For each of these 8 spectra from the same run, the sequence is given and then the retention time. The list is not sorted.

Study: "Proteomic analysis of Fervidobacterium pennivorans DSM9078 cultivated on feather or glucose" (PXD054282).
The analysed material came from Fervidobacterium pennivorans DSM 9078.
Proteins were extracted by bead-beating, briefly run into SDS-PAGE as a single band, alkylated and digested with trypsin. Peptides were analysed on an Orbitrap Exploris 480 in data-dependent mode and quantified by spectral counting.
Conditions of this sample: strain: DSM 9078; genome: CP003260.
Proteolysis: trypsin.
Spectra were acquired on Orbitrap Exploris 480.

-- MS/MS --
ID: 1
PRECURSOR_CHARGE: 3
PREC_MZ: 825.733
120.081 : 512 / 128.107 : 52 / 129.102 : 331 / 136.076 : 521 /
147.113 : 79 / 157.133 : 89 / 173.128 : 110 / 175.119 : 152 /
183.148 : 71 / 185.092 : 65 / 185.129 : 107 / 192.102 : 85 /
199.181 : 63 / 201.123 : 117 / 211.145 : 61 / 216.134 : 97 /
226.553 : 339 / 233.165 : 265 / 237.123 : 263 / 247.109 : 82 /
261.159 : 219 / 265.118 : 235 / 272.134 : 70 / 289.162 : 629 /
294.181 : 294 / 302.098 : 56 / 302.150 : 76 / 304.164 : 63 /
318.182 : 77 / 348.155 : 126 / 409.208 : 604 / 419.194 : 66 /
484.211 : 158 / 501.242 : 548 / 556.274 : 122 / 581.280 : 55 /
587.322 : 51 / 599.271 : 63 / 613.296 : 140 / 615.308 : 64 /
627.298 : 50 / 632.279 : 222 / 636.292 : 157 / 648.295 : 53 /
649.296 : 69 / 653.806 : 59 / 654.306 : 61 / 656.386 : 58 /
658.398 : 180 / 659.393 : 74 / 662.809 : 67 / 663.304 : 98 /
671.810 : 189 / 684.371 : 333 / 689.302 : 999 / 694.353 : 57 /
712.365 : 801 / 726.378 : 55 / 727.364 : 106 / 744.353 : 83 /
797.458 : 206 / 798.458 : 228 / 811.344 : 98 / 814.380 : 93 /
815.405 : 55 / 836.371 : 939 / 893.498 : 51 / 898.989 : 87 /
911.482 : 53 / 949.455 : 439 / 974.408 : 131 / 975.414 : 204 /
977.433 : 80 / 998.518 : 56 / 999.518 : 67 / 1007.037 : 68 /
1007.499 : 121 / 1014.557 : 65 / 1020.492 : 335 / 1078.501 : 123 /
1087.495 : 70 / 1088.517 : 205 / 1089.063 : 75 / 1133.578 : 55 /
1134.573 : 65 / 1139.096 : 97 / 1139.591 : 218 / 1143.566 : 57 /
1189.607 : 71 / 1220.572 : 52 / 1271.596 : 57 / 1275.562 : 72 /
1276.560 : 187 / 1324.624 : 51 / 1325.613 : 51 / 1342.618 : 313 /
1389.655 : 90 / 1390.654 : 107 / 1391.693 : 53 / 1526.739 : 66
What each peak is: 120.081 F immonium, 136.076 Y immonium, 157.133 internal AL-CO, 173.128 internal SI-CO, 175.119 y1+, 185.092 internal PS, 185.129 internal AL, 201.123 internal SI, 216.134 internal SK, 233.165 internal LF-CO, 237.123 a2+, 247.109 b2-H2O+, 261.159 internal LF, 265.118 b2+, 272.134 y2-NH3+, 289.162 y2+, 302.098 internal DDA, 318.182 internal LFG, 348.155 b3-H2O+, 484.211 y4-NH3+, 501.242 y4+, 599.271 internal PSIDDA, 632.279 y5+, 636.292 b11++, 662.809 b12-H2O++, 663.304 b12-NH3++, 671.810 b12++, 689.302 y6+, 744.353 b6+, 836.371 y7+, 949.455 y8+, 1020.492 y9+, 1133.578 y10+, 1134.573 y10+ iso1, 1342.618 b12+, 1526.739 b14+
Peptide: YTTYSKPSIDDALALFGMPDNR
P(correct): 99%
Close rivals: none
tR = 94.5 min

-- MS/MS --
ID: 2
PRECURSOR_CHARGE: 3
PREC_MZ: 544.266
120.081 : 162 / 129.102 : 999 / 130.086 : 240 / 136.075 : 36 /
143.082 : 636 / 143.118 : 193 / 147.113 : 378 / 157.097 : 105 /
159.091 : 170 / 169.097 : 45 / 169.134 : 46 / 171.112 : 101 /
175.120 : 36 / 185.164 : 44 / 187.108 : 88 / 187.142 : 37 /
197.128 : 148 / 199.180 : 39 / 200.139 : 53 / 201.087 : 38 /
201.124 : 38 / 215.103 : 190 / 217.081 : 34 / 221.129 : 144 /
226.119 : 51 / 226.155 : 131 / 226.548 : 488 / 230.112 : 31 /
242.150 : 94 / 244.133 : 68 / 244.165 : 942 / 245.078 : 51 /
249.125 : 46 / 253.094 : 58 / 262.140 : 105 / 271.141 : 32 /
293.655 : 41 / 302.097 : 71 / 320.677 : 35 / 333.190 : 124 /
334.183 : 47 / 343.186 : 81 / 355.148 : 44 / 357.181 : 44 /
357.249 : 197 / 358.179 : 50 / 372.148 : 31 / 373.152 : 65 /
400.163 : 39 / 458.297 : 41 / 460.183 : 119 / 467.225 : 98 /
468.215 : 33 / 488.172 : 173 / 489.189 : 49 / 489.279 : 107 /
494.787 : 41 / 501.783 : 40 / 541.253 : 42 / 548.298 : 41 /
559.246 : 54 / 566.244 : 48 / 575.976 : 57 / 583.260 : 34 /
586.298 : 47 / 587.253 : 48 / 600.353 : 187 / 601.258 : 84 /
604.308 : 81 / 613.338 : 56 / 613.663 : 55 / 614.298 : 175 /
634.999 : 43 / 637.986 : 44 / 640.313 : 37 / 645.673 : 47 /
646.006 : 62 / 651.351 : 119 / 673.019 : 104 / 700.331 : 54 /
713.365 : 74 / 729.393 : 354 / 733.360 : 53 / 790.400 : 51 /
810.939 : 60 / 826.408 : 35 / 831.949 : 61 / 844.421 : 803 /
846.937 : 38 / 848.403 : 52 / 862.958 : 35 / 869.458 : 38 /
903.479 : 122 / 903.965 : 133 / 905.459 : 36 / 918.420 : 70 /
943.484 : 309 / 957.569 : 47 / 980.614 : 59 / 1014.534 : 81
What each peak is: 120.081 F immonium, 129.102 y1-H2O+, 130.086 y1-NH3+, 147.113 y1+, 159.091 W immonium, 187.142 a2+, 197.128 b2-H2O+, 293.655 y5-H2O++, 333.190 y2+, 334.183 b3-H2O+, 357.181 b6++, 358.179 y6-H2O++, 467.225 b4+, 489.279 y4+, 586.298 y5-H2O+, 604.308 y5+, 614.298 b5+, 640.313 y11++, 700.331 y12-NH3++, 713.365 b6+, 733.360 y6+, 918.420 y8+
Peptide: TIHDFVANEDGVWK
P(correct): 99%
Close rivals: none
tR = 59.4 min

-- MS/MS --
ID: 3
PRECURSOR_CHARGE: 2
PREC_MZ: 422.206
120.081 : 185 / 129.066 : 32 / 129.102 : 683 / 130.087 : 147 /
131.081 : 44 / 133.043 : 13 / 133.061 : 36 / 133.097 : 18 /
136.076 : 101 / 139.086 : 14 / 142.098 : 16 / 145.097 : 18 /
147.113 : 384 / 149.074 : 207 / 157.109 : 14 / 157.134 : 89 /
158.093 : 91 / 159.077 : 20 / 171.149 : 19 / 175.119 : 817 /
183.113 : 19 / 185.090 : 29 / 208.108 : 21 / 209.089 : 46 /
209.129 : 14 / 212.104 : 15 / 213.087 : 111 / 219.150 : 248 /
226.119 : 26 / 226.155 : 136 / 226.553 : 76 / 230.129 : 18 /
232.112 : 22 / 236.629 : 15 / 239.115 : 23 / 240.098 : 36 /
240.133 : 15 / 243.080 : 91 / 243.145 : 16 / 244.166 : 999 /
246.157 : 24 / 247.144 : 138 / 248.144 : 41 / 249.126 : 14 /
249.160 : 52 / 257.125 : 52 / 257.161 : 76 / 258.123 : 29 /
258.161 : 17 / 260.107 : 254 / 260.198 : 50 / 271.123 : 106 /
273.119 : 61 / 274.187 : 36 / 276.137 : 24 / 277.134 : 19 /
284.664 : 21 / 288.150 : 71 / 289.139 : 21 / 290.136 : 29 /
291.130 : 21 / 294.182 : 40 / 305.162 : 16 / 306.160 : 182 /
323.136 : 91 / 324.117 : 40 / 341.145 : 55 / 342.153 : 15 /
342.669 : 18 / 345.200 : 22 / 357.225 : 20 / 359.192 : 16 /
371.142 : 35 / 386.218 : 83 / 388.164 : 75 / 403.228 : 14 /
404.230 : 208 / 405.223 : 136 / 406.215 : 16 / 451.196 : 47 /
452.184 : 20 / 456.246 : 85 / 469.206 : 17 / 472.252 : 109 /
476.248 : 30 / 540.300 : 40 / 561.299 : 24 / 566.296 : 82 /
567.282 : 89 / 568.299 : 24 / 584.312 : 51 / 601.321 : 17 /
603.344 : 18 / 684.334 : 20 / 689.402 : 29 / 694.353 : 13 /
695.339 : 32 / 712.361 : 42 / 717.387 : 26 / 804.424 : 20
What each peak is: 129.102 y1-H2O+, 130.087 y1-NH3+, 147.113 y1+, 226.155 y2-H2O+, 232.112 a2+, 243.080 b2-NH3+, 244.166 y2+, 260.107 b2+, 341.145 internal QPD, 359.192 y3+, 371.142 b3-NH3+, 388.164 b3+, 456.246 y4+, 469.206 internal QQPD, 566.296 y5-H2O+, 567.282 y5-NH3+, 694.353 y6-H2O+, 695.339 y6-NH3+, 712.361 y6+
Peptide: MQQPDPK
P(correct): 99%
Close rivals: none
tR = 14.7 min

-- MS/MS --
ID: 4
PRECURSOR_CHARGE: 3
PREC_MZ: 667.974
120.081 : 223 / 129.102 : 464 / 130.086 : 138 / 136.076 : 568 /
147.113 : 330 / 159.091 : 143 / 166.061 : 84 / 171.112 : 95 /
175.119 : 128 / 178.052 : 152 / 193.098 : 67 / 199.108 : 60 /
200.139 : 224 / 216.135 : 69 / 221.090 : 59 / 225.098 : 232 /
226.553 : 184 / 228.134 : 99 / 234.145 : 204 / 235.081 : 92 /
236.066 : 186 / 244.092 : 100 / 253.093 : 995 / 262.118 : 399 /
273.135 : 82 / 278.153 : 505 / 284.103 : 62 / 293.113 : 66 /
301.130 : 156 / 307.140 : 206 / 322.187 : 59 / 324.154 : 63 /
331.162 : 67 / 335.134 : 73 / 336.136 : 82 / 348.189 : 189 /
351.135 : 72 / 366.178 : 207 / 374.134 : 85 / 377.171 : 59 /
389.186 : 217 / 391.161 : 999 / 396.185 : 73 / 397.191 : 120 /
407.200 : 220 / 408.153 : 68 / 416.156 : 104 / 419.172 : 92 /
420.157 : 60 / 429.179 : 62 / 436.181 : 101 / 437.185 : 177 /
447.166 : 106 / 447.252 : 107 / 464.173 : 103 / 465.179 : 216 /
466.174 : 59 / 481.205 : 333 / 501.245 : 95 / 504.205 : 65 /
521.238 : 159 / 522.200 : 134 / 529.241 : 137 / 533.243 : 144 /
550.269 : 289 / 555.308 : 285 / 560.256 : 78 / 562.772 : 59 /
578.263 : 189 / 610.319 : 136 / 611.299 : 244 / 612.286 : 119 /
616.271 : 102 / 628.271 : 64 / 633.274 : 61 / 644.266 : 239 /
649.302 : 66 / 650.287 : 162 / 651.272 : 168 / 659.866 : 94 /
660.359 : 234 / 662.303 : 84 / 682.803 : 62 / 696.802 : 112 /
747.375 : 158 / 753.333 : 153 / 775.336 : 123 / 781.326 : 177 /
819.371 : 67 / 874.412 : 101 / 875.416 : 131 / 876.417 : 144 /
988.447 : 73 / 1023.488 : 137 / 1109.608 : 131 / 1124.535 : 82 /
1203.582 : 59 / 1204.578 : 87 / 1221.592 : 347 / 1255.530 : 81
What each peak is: 120.081 F immonium, 129.102 y1-H2O+, 130.086 y1-NH3+, 136.076 Y immonium, 147.113 y1+, 171.112 internal PT-CO, 199.108 internal PT, 216.135 y2-H2O+, 225.098 a2+, 234.145 y2+, 235.081 b2-H2O+, 253.093 b2+, 273.135 internal YH-CO, 301.130 internal YH, 331.162 y3-NH3+, 348.189 y3+, 366.178 b3+, 416.156 internal DYH, 447.252 y4+, 481.205 b4+, 529.241 internal HLDY, 562.772 y9++, 610.319 y5+, 611.299 y10++, 616.271 a5+, 628.271 b10++, 644.266 b5+, 662.303 prec-NH3+++, 696.802 b11++, 747.375 y6+, 753.333 a6+, 775.336 internal PTFEHY, 781.326 b6+, 875.416 y14++, 876.417 y7+, 1023.488 y8+, 1124.535 y9+, 1203.582 y10-H2O+, 1204.578 y10-H2O+ iso1, 1221.592 y10+, 1255.530 b10+
Peptide: DHLDYHPTFEHYVNSK
P(correct): 99%
Close rivals: none
tR = 40.8 min

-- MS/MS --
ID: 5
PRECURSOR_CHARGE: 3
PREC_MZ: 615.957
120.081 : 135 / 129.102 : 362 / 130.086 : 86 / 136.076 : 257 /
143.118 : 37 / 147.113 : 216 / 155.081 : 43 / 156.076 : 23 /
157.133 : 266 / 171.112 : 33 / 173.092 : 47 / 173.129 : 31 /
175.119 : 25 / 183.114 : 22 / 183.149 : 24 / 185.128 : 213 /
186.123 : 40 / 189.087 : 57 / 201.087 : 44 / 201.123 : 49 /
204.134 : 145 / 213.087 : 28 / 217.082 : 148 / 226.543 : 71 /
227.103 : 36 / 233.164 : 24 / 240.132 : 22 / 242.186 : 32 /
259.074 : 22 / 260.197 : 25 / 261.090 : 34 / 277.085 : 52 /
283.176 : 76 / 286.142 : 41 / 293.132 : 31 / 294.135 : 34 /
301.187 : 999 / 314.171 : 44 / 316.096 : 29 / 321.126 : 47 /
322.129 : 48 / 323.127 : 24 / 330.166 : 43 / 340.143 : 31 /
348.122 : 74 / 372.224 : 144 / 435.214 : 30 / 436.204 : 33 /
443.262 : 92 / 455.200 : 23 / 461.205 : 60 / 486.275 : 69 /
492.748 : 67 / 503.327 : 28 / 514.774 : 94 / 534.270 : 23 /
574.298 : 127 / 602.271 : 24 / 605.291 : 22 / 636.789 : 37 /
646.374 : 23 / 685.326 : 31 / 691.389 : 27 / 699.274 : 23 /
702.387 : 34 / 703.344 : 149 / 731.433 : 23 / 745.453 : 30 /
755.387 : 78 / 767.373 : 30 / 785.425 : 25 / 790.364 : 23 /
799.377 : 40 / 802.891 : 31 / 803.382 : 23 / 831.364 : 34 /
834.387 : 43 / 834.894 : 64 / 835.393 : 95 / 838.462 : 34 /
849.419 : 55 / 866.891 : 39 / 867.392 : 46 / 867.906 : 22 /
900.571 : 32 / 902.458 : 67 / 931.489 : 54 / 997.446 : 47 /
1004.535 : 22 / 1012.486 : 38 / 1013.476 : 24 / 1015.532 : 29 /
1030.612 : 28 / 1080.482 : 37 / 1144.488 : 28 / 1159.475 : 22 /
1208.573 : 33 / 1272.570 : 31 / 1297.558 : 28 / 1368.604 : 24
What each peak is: 129.102 y1-H2O+, 130.086 y1-NH3+, 136.076 Y immonium, 147.113 y1+, 155.081 internal PG, 157.133 a2+, 173.092 internal AE-CO, 185.128 b2+, 186.123 y2-H2O+, 201.087 internal AE, 204.134 y2+, 242.186 internal IK, 259.074 internal EM[+15.9949]-H2O, 261.090 internal ME, 277.085 internal EM[+15.9949], 283.176 y3-H2O+, 301.187 y3+, 314.171 b3+, 348.122 internal AEM[+15.9949], 372.224 y4+, 443.262 y5+, 461.205 b4+, 574.298 b5+, 636.789 b10++, 685.326 y7-H2O+, 702.387 b6+, 703.344 y7+, 785.425 b7-CH4SO+, 799.377 y14-CH4SO++, 831.364 y14++, 834.387 y8+, 834.894 y15-CH4SO++, 835.393 y15-CH4SO++ iso1, 849.419 b7+, 866.891 y15++, 867.392 y15++ iso1, 997.446 y9+, 1012.486 b8+, 1080.482 y10-CH4SO+, 1144.488 y10+, 1208.573 y11-CH4SO+, 1272.570 b10+
Peptide: IAEM[+15.9949]IKM[+15.9949]YMEMAAPGK
P(correct): 99%
Close rivals: none
tR = 65.8 min

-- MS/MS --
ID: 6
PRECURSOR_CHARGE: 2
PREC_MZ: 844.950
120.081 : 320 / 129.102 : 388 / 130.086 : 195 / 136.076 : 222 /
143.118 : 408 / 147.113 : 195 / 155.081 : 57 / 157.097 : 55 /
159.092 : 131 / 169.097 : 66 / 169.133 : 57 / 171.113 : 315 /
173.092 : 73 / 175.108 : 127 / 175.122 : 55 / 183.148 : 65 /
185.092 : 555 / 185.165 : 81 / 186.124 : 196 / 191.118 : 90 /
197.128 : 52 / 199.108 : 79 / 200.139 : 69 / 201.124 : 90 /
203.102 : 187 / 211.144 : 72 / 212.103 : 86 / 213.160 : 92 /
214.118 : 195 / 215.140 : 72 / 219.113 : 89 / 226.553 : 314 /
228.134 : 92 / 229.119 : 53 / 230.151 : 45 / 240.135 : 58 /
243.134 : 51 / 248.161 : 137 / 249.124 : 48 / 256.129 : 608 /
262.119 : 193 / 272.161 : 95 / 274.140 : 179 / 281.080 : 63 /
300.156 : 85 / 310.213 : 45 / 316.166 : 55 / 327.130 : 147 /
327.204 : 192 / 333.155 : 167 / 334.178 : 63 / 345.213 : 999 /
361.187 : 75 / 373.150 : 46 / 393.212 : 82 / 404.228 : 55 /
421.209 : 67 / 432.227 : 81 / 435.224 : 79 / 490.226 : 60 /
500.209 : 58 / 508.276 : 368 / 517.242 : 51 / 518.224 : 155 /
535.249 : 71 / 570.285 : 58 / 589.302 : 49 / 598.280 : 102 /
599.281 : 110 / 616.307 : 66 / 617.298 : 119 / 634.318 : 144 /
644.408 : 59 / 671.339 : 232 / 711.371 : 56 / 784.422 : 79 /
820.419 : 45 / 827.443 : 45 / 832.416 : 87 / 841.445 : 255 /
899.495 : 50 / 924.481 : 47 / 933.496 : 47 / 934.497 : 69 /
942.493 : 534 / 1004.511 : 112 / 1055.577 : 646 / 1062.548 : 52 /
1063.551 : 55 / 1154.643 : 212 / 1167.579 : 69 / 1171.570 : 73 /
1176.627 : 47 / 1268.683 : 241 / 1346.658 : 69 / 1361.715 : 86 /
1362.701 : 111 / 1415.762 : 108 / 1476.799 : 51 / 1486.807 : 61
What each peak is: 120.081 F immonium, 129.102 y1-H2O+, 130.086 y1-NH3+, 136.076 Y immonium, 143.118 internal GI-CO, 147.113 y1+, 155.081 internal TA-H2O, 171.113 internal GI, 173.092 internal TA, 175.108 a2+, 185.092 b2-H2O+, 185.165 internal VI-CO, 186.124 internal NV-CO, 191.118 internal AF-CO, 197.128 internal IT-H2O, 199.108 internal PT, 203.102 b2+, 213.160 internal VI, 214.118 internal NV, 215.140 internal IT, 219.113 internal AF, 230.151 y2-H2O+, 248.161 y2+, 256.129 b3-H2O+, 262.119 internal FN, 272.161 internal ITG, 274.140 b3+, 327.204 y3-H2O+, 333.155 internal AFN, 334.178 internal GIY, 345.213 y3+, 361.187 internal FNV, 393.212 a4+, 421.209 b4+, 432.227 internal AFNV, 435.224 internal TGIY, 508.276 y4+, 517.242 b5-H2O+, 518.224 b5-NH3+, 535.249 b5+, 616.307 b6-H2O+, 617.298 b6-NH3+, 634.318 b6+, 671.339 y5+, 784.422 y6+, 841.445 y7+, 924.481 y8-H2O+, 942.493 y8+, 1055.577 y9+, 1154.643 y10+, 1268.683 y11+, 1415.762 y12+, 1486.807 y13+
Peptide: TTAFNVITGIYYPTK
P(correct): 99%
Close rivals: none
tR = 86.0 min

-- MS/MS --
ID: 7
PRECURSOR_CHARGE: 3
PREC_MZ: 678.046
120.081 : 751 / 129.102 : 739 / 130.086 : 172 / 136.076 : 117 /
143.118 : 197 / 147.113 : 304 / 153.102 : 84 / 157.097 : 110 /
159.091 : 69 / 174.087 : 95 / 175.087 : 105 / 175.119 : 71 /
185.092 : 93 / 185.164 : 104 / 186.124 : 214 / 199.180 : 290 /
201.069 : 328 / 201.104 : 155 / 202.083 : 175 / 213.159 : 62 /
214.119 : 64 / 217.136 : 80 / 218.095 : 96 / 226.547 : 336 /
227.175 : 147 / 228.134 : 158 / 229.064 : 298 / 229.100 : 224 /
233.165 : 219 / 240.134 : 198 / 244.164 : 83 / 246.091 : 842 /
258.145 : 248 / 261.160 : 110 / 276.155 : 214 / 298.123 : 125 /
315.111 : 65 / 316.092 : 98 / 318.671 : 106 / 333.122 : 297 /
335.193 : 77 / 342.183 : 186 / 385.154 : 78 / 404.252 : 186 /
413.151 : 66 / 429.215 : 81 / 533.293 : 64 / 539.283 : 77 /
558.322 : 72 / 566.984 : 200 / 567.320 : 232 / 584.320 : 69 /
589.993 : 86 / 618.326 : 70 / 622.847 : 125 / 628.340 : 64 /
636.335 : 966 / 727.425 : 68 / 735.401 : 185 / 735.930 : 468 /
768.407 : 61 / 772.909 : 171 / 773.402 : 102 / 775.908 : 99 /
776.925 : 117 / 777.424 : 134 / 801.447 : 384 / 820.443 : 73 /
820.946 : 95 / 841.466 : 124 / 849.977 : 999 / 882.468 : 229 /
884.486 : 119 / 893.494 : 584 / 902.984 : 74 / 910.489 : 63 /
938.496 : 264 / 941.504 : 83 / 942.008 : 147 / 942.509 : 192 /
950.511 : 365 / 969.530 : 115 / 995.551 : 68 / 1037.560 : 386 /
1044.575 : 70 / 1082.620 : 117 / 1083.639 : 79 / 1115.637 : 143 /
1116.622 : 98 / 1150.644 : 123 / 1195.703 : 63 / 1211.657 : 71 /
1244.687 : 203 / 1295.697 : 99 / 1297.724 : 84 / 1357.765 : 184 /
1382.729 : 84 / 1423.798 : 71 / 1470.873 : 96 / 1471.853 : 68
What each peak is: 120.081 F immonium, 129.102 y1-H2O+, 130.086 y1-NH3+, 143.118 a2+, 147.113 y1+, 153.102 b2-H2O+, 159.091 y3-H2O++, 228.134 b3+, 318.671 y6++, 335.193 y3+, 539.283 y5+, 567.320 b11-NH3++, 618.326 y6-H2O+, 636.335 y6+, 735.401 y7+, 882.468 y8+, 902.984 y16++, 938.496 b9+, 995.551 y9+, 1037.560 b10+, 1150.644 b11+, 1297.724 b12+
Peptide: GLGNLKPEEVIFVPGFSTK
P(correct): 90%
Close rivals: none
Another precursor seems to contribute: MNSPMLLEALRELEKEK, 3+, precursor 677.69. Ions: 246.091 b2+, 276.155 y2+, 333.122 b3+, 404.252 y3+, 533.293 y4+, 1115.637 y9+, 1244.687 y10+, 1357.765 y11+
tR = 85.2 min

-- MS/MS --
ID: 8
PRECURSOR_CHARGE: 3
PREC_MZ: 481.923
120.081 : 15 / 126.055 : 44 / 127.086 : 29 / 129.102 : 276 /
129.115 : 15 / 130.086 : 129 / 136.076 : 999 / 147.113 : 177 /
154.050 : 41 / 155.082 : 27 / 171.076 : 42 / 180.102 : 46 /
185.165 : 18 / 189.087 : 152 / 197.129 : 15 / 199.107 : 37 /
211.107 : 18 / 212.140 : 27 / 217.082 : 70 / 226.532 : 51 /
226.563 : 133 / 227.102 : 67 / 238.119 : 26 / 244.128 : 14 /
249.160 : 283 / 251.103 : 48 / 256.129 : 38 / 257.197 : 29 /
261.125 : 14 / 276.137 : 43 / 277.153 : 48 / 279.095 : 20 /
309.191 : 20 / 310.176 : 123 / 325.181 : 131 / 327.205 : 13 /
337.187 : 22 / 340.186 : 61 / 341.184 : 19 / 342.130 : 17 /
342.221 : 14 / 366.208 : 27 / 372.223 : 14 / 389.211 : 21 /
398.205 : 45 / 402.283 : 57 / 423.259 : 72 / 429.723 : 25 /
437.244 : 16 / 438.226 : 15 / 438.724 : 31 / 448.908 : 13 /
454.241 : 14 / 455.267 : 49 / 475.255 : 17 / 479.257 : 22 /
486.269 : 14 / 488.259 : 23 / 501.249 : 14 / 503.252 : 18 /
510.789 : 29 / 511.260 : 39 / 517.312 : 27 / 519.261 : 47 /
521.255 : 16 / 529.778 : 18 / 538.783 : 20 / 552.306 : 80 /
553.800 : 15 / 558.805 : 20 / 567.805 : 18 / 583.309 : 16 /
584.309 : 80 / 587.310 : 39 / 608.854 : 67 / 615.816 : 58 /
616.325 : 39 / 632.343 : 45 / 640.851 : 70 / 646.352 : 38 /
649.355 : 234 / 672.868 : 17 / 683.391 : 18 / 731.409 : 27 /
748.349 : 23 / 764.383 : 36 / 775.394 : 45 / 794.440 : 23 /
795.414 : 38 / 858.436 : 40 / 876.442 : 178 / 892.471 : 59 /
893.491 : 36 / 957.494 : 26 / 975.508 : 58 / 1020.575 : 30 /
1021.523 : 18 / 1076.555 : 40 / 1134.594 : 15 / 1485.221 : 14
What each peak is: 129.102 y1-H2O+, 130.086 y1-NH3+, 136.076 Y immonium, 147.113 y1+, 199.107 internal PE-CO, 227.102 internal PE, 244.128 internal KD, 249.160 a2+, 257.197 internal KK, 261.125 internal LM[+15.9949], 276.137 internal M[+15.9949]K, 277.153 b2+, 310.176 y2+, 325.181 y5++, 340.186 internal PEL, 341.184 internal KDP, 342.130 internal DPE, 372.223 internal KKD, 398.205 b6++, 423.259 y3+, 438.226 b7-NH3++, 503.252 internal PELY, 510.789 y8++, 511.260 b8++, 519.261 internal M[+15.9949]KKD, 552.306 y4+, 567.805 b9++, 584.309 y9++, 608.854 y10-CH4SO++, 632.343 y10-NH3++, 640.851 y10++, 649.355 y5+, 731.409 b6-CH4SO+, 764.383 y6+, 795.414 b6+, 892.471 b7+, 1020.575 y8+, 1134.594 b9+
Peptide: YLM[+15.9949]KKDPELYK
P(correct): 99%
Close rivals: none
tR = 21.2 min